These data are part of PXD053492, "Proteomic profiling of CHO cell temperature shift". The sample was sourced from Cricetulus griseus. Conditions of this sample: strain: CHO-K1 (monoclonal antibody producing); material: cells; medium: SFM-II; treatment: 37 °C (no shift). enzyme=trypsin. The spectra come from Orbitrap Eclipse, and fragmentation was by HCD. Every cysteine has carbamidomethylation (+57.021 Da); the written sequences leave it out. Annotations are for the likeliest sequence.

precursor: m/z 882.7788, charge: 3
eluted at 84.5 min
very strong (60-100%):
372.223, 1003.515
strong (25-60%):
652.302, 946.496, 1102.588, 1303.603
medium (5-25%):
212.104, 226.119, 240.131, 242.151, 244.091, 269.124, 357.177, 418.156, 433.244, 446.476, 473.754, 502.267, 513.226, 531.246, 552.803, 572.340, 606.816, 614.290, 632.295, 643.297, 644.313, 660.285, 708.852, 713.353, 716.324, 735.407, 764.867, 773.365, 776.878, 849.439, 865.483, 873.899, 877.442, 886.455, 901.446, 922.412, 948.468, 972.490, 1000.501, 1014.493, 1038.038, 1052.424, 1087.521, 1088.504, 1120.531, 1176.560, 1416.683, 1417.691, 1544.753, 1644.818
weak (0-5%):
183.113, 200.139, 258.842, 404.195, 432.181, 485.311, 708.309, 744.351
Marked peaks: 372.223 (y_3), 485.311 (y_4), 572.340 (y_5), 735.407 (y_6), 849.439 (y_7), 946.496 (y_8), 473.754 (y_8++), 1003.515 (y_9), 502.267 (y_9++), 1102.588 (y_10), 418.156 (b_4), 531.246 (b_5), 644.313 (b_6), 901.446 (b_8), 972.490 (b_9), 1087.521 (b_10), 1303.603 (b_12), 652.302 (b_12++), 1416.683 (b_13), 708.852 (b_13++), 1544.753 (b_14), 606.816 (y_11-H2O++), 513.226 (b_5-H2O), 643.297 (b_12-H2O++), 212.104 (PN internal), 226.119 (PQ internal), 242.151 (IQ internal), 244.091 (NE internal), 269.124 (GPN internal), 357.177 (NEI internal), 1417.691 (b_13 13C)
Peptide matches:
* SSNEILKEADTDIQVGPNYSIPQK, probability 99%
Modifications: none | Formula: C114H184N30O42 | Calculated mass: 2645.3184 Da | Mass error: -1.5 ppm | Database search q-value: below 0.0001 | Observed mass: 2645.315 Da